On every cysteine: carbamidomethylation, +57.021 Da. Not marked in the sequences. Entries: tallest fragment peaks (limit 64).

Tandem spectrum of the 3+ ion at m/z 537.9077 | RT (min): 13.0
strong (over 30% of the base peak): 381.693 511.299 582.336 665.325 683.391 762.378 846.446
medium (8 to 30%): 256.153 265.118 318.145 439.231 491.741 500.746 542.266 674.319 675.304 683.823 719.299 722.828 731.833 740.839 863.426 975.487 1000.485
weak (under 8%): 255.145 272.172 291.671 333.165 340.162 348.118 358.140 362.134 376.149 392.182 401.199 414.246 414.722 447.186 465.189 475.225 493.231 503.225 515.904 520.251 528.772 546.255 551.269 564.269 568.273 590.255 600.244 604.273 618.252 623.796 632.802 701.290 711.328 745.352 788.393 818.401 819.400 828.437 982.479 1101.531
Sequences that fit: {"MDTYTHTPPEYTR": "firm, 99%"}
Chemical formula: C70H102N18O24S
Calculated mass: 1610.7035 Da
Mass error: -1.4 ppm
Bond coverage: 10 of 12
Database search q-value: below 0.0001
Protein match: NADH-quinone oxidoreductase subunit I (nuoI, Q1D8T0)
Position in protein: 153-165
Protein's organism: Myxococcus xanthus
Peak labels:
265.118,internal TY
333.165,y5 2+
340.162,internal THT
381.693,y6 2+
439.231,y3
491.741,y8-H2O 2+
500.746,y8 2+
503.225,internal TYTH
542.266,y9-H2O 2+
551.269,y9 2+
568.273,y4
623.796,y10-H2O 2+
632.802,y10 2+
665.325,y5
674.319,y11-H2O 2+
719.299,b12 2+
731.833,y12-H2O 2+
740.839,y12 2+
745.352,y6-NH3
762.378,y6
863.426,y7
982.479,y8-H2O
1000.485,y8
1101.531,y9

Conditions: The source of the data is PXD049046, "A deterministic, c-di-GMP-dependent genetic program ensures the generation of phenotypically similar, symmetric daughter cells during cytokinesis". Sample species: Myxococcus xanthus. Sample conditions: material: cells; treatment: biotin 100 µM and cephalexin 35 µg/ml; time: 4 h; medium: 1% CTT liquid medium; extract: streptavidin enrichment of biotinylated proteins, on-bead tryptic digest. The proteins underwent trypsin digestion. MS/MS on Orbitrap Exploris 480, fragmentation by HCD.